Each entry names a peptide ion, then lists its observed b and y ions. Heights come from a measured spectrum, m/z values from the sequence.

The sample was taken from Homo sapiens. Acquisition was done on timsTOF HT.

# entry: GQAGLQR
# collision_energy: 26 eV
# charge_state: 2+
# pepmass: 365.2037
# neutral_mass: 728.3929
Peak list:
257.124(9) (b3); 303.178(48) (y2); 314.146(6) (b4); 416.262(31) (y3); 473.283(100) (y4); 544.320(41) (y5);
672.379(11) (y6)

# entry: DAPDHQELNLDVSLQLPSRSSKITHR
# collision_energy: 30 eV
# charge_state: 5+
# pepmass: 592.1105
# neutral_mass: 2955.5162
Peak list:
284.124(42) (b3); 413.226(36) (y3); 526.310(32) (y4); 567.265(28) (b10(2+)); 584.831(39) (y10(2+)); 641.373(100) (y11(2+));
654.405(42) (y5); 664.269(43) (b6); 705.402(34) (y12(2+)); 761.944(43) (y13(2+)); 793.311(56) (b7); 805.460(40) (y14(2+));
854.995(27) (y15(2+)); 906.395(20) (b8); 912.508(21) (y16(2+)); 1020.438(38) (b9)

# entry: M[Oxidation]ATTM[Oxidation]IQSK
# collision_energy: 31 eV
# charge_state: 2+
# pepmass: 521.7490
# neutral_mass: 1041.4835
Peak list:
475.287(55) (y4); 568.211(65) (b5); 622.323(92) (y5); 681.295(61) (b6); 723.371(100) (y6); 824.418(47) (y7);
895.455(35) (y8)

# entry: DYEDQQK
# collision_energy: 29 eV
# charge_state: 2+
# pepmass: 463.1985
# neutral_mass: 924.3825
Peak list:
275.171(6) (y2); 279.098(7) (b2); 403.230(7) (y3); 408.140(5) (b3); 518.257(40) (y4); 523.167(3) (b4);
647.299(100) (y5); 651.226(1) (b5); 779.284(1) (b6); 810.363(6) (y6)

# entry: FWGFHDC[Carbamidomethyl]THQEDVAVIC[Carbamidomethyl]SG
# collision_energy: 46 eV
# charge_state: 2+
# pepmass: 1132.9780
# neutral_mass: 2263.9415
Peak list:
323.102(83) (y3); 436.186(37) (y4); 535.254(92) (y5); 606.292(35) (y6); 705.360(100) (y7); 949.430(34) (y9);
1214.547(31) (y11)

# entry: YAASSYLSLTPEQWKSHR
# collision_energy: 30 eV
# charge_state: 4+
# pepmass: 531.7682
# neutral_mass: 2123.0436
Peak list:
235.108(25) (b2); 399.210(35) (y3); 421.225(51) (y6(2+)); 480.209(52) (b5); 527.305(98) (y4); 534.273(72) (y8(2+));
584.797(66) (y9(2+)); 643.272(38) (b6); 684.855(100) (y11(2+)); 713.384(18) (y5); 841.443(32) (y6); 970.485(30) (y7);
1067.538(34) (y8); 1168.586(18) (y9)

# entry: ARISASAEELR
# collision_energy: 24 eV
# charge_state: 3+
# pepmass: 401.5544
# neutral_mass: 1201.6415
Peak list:
288.203(57) (y2); 417.246(62) (y3); 428.262(36) (b4); 499.299(49) (b5); 546.288(100) (y4); 586.331(46) (b6);
617.325(46) (y5); 657.368(83) (b7); 704.357(39) (y6)

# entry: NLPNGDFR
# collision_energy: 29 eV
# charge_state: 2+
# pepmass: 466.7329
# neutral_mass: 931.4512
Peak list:
322.187(20) (y2); 325.187(22) (b3); 494.236(31) (y4); 608.279(62) (y5); 705.331(100) (y6)

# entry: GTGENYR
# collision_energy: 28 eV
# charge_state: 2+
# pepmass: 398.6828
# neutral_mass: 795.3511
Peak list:
338.182(39) (y2); 452.225(100) (y3); 581.268(47) (y4); 622.247(21) (b6); 638.289(78) (y5); 739.337(19) (y6)

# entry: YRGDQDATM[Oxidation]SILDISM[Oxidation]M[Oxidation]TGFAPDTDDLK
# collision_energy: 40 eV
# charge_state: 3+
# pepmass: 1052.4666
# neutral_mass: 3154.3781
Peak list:
375.224(27) (y3); 490.251(51) (y4); 571.233(48) (b10(2+)); 591.298(38) (y5); 663.798(61) (y12(2+)); 684.317(75) (b12(2+));
706.325(37) (y6); 735.306(22) (b6); 737.315(45) (y13(2+)); 741.830(50) (b13(2+)); 780.831(67) (y14(2+)); 798.372(47) (b14(2+));
803.378(47) (y7); 806.343(54) (b7); 837.373(61) (y15(2+)); 841.888(30) (b15(2+)); 874.415(39) (y8); 915.406(33) (b16(2+));
951.429(100) (y17(2+)); 988.924(21) (b17(2+)); 1007.971(35) (y18(2+)); 1021.484(21) (y9); 1039.447(56) (b18(2+)); 1051.487(77) (y19(2+));
1054.426(29) (b9); 1078.505(29) (y10); 1141.458(42) (b10); 1141.492(42) (b20(2+)); 1177.011(68) (b21(2+)); 1179.553(21) (y11);
1268.561(74) (y23(2+)); 1482.653(33) (b13); 1496.665(40) (y27(2+)); 1560.656(31) (y14); 1595.737(19) (b14)

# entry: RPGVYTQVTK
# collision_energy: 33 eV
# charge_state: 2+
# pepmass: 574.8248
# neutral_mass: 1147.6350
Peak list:
248.160(66) (y2); 410.251(38) (b4); 573.314(49) (b5); 674.362(60) (b6); 739.398(44) (y6); 802.421(100) (b7);
901.489(25) (b8); 1002.537(46) (b9)

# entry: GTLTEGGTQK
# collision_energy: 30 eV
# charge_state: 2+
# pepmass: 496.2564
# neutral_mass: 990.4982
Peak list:
275.171(55) (y2); 376.219(49) (y3); 490.262(79) (y5); 619.305(56) (y6); 720.352(56) (y7); 833.436(100) (y8)